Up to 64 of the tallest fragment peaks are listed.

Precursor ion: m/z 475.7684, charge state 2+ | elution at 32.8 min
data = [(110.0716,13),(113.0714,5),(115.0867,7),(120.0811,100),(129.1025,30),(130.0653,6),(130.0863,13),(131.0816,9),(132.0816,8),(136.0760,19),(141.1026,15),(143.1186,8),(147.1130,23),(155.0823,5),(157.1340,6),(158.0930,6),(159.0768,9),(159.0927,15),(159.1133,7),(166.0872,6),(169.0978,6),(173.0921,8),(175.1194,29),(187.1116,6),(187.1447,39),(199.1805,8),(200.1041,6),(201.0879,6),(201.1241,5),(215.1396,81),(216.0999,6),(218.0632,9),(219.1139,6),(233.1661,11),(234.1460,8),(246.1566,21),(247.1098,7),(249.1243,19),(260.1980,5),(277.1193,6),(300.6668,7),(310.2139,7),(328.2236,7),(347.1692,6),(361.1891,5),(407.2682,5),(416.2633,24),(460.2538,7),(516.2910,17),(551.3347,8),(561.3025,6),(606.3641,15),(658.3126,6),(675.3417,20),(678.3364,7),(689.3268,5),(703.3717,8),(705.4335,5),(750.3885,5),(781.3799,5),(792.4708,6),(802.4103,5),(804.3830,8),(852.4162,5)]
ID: ASSVAQFLK
Chance of being right: 0.99
Runners-up: none in contention
Elemental formula: C43H71N11O13
Theoretical neutral mass: 949.5233 Da
Share of listed intensity explained: 27%
Cleavages seen: 6 of 8
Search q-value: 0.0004
Precursor neutral mass: 949.522 Da
Identified fragments:
- y1, 147.1130
- y2, 260.1980
- y3, 407.2682
- y5, 606.3641
- y6, 705.4335
- y7, 792.4708
- b2, 159.0768
- y1-H2O, 129.1025
- y1-NH3, 130.0863
- a2, 131.0816
- imm(F), 120.0811

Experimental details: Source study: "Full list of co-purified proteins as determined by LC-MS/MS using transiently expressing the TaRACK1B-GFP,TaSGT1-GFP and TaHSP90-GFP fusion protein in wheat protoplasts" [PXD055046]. The sample originates from Triticum aestivum. Protease used: trypsin. For these spectra the fragmentation method was HCD.